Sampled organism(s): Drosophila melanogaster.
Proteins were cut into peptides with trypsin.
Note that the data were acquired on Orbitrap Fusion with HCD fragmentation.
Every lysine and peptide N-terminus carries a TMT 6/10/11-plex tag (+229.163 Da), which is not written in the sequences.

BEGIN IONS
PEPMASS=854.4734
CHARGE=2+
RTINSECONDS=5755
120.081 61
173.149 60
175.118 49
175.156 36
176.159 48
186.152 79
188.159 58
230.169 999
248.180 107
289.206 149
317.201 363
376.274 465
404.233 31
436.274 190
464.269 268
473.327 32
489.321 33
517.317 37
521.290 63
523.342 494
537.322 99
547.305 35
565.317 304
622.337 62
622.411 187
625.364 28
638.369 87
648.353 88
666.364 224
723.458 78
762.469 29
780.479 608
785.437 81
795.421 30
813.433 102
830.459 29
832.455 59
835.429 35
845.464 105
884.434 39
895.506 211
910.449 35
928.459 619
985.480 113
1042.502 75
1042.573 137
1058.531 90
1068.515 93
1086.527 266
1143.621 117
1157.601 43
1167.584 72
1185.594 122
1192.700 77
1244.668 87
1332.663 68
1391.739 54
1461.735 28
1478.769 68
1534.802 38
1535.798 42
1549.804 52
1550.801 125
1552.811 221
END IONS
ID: SFTTFDGTVFK 99%
Modified residues: only the fixed ones
Formula: C75[13C]8H124N14[15N]2O22
Error: +2.2 ppm
Backbone bonds with an ion: 10 of 10
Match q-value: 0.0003
Species: Drosophila melanogaster
Fragment ions: imm. F 120.08 | intact tag 230.17 | a1 289.21 | b1 317.20 | y1 376.27 | a2 436.27 | b2 464.27 | y2 523.34 | a3 537.32 | b3-H2O 547.31 | b3 565.32 | y3 622.41 | a4 638.37 | b4-H2O 648.35 | b4 666.36 | y4 723.46 | y5-H2O 762.47 | y5 780.48 | a5 785.44 | b5-H2O 795.42 | b5 813.43 | parent-H2O^2 845.46 | y6 895.51 | b6-H2O 910.45 | b6 928.46 | b7 985.48 | y7 1042.57 | a8 1058.53 | b8-H2O 1068.52 | b8 1086.53 | y8 1143.62 | a9 1157.60 | b9-H2O 1167.58 | b9 1185.59 | y9 1244.67 | b10 1332.66 | y10 1391.74